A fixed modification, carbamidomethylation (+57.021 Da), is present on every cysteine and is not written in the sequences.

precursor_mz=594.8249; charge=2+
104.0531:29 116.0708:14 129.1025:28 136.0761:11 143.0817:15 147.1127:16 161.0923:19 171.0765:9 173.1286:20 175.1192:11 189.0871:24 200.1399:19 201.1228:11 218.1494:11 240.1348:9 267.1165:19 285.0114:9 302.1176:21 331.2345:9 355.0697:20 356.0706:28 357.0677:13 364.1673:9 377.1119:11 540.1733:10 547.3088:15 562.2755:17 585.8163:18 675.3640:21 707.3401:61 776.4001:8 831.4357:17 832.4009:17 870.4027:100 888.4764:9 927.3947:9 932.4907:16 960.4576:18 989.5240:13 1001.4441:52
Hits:
* QKGVEAVLCGK (prob. 90%)
Molecular formula: C50H89N15O16S
Monoisotopic mass: 1187.6332 Da
Explained intensity: 13%
Bond coverage: 4 of 10
From protein: Glyceraldehyde 3-phosphate dehydrogenase (VC_A0843, Q9KLA3)
Peak labels:
y1-18: 129.1025
y1: 147.1127
b2-17: 240.1348
y3: 364.1673
p-18^2+: 585.8163
y7: 776.4001
y9: 932.4907
Probably co-isolated: STMYCTDIAK/2 at m/z 595.26, with b2 189.0871, y2 218.1494, y3 331.2345, y5 547.3088, y6 707.3401, y7 870.4027, y8 1001.4441

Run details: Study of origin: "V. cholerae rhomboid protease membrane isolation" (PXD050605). The origin of the sample is Vibrio cholerae O1 biovar El Tor str. N16961. Conditions of this sample: strain: N16961; material: membrane fraction; fraction: gel band 10. The digest was prepared with trypsin. The measurements were made on Orbitrap Fusion Lumos.